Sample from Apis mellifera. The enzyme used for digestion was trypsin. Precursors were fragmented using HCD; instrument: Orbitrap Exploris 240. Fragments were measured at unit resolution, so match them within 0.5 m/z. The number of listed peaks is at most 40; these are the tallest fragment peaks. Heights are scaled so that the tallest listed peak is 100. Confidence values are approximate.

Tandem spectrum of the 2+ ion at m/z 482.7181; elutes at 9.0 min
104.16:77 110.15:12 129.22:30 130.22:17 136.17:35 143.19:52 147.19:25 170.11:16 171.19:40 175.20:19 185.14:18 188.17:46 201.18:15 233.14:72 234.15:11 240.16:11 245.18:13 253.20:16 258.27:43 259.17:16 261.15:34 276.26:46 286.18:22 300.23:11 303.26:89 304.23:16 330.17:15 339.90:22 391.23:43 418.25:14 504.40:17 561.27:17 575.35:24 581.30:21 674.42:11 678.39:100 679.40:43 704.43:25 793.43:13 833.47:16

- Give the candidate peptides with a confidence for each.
  MEEAIDEK (99%)

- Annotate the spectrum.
  - y1, 147.19
- y2, 276.26
- y3, 391.23
- y4, 504.40
- y5, 575.35
- y6, 704.43
- y7, 833.47
- b2, 261.15
- y1-18, 129.22
- a2, 233.14